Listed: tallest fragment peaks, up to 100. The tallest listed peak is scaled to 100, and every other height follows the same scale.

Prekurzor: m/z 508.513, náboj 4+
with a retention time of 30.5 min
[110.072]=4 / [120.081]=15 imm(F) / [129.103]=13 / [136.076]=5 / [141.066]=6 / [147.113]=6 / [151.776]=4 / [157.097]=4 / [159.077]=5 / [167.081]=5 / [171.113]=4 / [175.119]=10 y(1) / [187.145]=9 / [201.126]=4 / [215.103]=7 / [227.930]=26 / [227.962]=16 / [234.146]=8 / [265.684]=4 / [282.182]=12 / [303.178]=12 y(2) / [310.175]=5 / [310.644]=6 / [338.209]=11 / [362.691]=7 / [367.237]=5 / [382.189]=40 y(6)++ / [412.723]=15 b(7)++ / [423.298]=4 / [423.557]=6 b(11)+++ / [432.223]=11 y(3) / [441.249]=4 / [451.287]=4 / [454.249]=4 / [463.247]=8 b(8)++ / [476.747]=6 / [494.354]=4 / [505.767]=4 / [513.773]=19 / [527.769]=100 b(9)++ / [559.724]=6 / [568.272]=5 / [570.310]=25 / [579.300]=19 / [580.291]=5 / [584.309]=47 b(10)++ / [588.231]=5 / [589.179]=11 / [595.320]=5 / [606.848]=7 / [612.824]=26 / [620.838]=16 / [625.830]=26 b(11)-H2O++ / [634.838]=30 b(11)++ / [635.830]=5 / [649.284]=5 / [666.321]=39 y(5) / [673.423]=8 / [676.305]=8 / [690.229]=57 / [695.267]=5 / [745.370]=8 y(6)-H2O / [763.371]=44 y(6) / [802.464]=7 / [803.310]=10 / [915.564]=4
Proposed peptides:
1. RPLERGDTELTPSFEQR 99%
Modified residues: none; Share of listed intensity explained: 47%; Bonds covered: 9 of 16; Neutral mass: 2030.023 Da

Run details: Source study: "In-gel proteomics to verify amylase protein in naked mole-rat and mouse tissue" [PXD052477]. Species listed for the study: Mus musculus and Heterocephalus glaber. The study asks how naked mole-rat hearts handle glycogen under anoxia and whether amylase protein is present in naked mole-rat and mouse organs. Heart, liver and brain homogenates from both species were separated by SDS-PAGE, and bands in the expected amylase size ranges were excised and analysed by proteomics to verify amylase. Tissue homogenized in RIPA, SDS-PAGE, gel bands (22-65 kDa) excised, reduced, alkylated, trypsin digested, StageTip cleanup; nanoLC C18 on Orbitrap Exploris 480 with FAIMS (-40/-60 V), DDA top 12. Sample conditions: extract: in-gel tryptic digest. The proteins underwent trypsin digestion. Tandem mass spectra were obtained on Orbitrap Exploris 480 by means of HCD fragmentation.